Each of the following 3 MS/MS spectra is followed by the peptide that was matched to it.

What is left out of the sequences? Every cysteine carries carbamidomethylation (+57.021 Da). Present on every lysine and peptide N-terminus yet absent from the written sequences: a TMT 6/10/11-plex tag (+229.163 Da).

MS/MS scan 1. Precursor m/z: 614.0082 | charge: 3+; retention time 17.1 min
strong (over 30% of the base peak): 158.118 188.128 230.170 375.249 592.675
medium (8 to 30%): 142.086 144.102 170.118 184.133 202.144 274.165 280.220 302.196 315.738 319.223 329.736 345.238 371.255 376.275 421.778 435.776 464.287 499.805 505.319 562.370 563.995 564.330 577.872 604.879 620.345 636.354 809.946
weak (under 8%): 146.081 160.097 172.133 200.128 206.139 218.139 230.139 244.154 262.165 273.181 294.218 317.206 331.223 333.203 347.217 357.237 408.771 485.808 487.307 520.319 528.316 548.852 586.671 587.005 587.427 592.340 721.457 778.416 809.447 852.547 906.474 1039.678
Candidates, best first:
* KAM(+15.99)EGAGTDEK [0.90]
Annotation:
  592.675 prec-CH4SO^3
  230.170 intact tag
  505.319 y2
  376.275 y1
  329.736 b2^2
  620.345 y3
  778.416 y5
  294.218 b1^2
  244.154 y2-H2O^2
  906.474 y7
  587.427 b1
  487.307 y2-H2O

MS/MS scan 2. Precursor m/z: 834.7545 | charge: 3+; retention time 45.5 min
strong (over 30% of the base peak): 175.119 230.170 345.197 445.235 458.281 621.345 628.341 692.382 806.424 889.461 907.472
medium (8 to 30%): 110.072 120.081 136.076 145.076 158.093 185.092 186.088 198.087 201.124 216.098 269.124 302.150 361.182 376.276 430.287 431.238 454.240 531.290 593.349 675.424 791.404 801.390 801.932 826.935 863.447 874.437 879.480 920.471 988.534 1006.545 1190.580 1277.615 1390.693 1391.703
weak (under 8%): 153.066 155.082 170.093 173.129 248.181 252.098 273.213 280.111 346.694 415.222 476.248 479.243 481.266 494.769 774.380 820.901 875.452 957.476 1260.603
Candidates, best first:
* DLYANTVLSGGTTMYPDIADR [0.90]
Annotation:
  621.345 b3
  692.382 b4
  175.119 y1
  806.424 b5
  458.281 b2
  907.472 b6
  889.461 b6-H2O
  345.197 b1
  230.170 intact tag
  198.087 int. NT-H2O
  136.076 Imm-Y
  430.287 a2
  1006.545 b7
  593.349 a3
  988.534 b7-H2O
  186.088 int. AN
  361.182 y3
  879.480 a6
  201.124 int. TV
  158.093 y1-NH3
  216.098 int. NT
  173.129 int. TV-CO

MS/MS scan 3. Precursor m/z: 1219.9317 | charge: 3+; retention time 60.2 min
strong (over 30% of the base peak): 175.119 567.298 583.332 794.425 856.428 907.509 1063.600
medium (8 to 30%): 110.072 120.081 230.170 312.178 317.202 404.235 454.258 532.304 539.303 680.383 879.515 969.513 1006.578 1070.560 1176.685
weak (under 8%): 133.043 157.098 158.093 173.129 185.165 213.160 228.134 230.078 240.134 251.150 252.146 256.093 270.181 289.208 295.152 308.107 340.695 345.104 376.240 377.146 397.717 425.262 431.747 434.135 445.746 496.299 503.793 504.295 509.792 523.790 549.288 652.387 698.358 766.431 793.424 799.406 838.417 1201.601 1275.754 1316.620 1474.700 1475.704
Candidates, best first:
* SSYLNIVGLVGSIDNDFCGTDMTIGTDSALHR [0.99]
Annotation:
  794.425 b5
  907.509 b6
  583.332 y5
  856.428 y8
  567.298 b3
  175.119 y1
  1063.600 b8
  680.383 b4
  1006.578 b7
  110.072 Imm-H
  404.235 b2
  120.081 Imm-F
  969.513 y9
  230.170 intact tag
  312.178 y2
  1176.685 b9
  879.515 a6
  539.303 a3
  1070.560 y10
  317.202 b1
  425.262 y3
  698.358 y6
  270.181 int. IVG
  1201.601 y11
  766.431 a5
  345.104 int. DND
  496.299 y4
  1275.754 b10
  230.078 int. DN
  228.134 int. LN
  549.288 b3-H2O
  185.165 int. IV-CO
  434.135 int. CGTD
  799.406 y7
  295.152 y2-NH3
  652.387 a4
  158.093 y1-NH3
  376.240 a2
  838.417 y8-H2O
  1475.704 y14 iso1
  308.107 int. FC
  289.208 a1
  377.146 int. NDF
  133.043 Imm-C(cam)
  213.160 int. IV
  1474.700 y14
  157.098 int. VG
  251.150 int. LH
  1316.620 y12

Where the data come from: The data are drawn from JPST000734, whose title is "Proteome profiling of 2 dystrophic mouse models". Sample from Mus musculus. Enzyme used for proteolysis: trypsin. Measured on Q Exactive (HCD).